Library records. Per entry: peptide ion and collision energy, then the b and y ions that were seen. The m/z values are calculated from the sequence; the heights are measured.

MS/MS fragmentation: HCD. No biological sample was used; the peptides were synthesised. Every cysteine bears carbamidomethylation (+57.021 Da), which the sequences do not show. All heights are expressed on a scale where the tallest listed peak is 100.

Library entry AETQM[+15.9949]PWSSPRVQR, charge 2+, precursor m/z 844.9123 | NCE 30
175.119 ... 100 <y1>
201.087 ... 34 <b2>
302.135 ... 11 <b3>
402.246 ... 21 <y3>
430.193 ... 23 <b4>
556.802 ... 85 <y9^2>
577.229 ... 28 <b5>
630.319 ... 21 <y10^2>
655.400 ... 28 <y5>
742.432 ... 11 <y6>
744.872 ... 96 <y12^2>
829.464 ... 21 <y7>
1112.596 ... 64 <y9>
1514.706 ... 13 <b13>

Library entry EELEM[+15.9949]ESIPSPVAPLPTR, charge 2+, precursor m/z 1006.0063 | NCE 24
259.092 ... 1 <b2>
373.219 ... 6 <y3>
583.356 ... 11 <y5>
648.255 ... 3 <b5>
654.393 ... 8 <y6>
777.297 ... 4 <b6>
850.515 ... 16 <y8>
864.329 ... 5 <b7>
937.547 ... 2 <y9>
977.413 ... 11 <b8>
1034.599 ... 100 <y10>
1147.683 ... 5 <y11>
1161.498 ... 2 <b10>
1234.715 ... 9 <y12>
1363.758 ... 4 <y13>
1510.793 ... 4 <y14>
1639.836 ... 1 <y15>

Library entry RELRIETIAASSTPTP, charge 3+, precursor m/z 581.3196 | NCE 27
116.071 ... 37 <y1>
217.118 ... 1 <y2>
314.171 ... 14 <y3>
541.819 ... 2 <b9^2>
577.338 ... 4 <b10^2>
620.854 ... 6 <b11^2>
664.370 ... 10 <b12^2>
714.894 ... 100 <b13^2>
813.944 ... 67 <b15^2>

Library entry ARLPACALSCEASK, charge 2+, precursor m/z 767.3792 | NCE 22
147.113 ... 51 <y1>
228.146 ... 21 <b2>
234.145 ... 100 <y2>
305.182 ... 66 <y3>
341.230 ... 26 <b3>
434.225 ... 21 <y4>
594.255 ... 17 <y5>
597.268 ... 18 <y11^2>
615.292 ... 34 <b11^2>
650.810 ... 35 <b12^2>
681.287 ... 42 <y6>
694.326 ... 25 <b13^2>
740.387 ... 27 <b7>
853.471 ... 56 <b8>
940.503 ... 19 <b9>
1100.534 ... 24 <b10>
1193.529 ... 47 <y11>
1229.577 ... 76 <b11>
1300.614 ... 74 <b12>
1387.646 ... 42 <b13>